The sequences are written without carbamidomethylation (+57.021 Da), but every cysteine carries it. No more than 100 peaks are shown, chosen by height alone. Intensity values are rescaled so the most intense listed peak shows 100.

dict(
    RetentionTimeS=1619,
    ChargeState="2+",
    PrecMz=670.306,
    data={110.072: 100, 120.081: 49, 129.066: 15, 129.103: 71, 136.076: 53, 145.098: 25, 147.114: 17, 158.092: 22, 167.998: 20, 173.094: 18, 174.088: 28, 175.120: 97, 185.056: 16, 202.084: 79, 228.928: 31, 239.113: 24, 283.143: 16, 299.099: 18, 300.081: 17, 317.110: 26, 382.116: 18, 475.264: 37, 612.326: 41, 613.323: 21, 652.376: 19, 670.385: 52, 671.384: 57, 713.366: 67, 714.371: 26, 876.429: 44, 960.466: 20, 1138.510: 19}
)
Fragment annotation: [(175.120, "y1"), (475.264, "y4"), (612.326, "y5"), (713.366, "y6"), (876.429, "y7"), (1138.510, "y9"), (202.084, "b2"), (317.110, "b3"), (158.092, "y1-NH3"), (185.056, "b2-NH3"), (299.099, "b3-H2O"), (300.081, "b3-NH3"), (174.088, "a2"), (239.113, "int TH"), (110.072, "H immonium"), (120.081, "F immonium"), (136.076, "Y immonium"), (714.371, "y6 isotope")]
Interpretation: NSDFYTHNSVR, probability 99%
Explained intensity: 66% | Bond coverage: 7 of 10

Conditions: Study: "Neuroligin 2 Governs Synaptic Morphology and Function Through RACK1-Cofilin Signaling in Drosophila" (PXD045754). Material from Drosophila melanogaster was analysed. Recorded for this sample: extract: affinity pull-down. Proteins were cut into peptides with trypsin. Tandem mass spectra were obtained on Q Exactive by means of HCD fragmentation.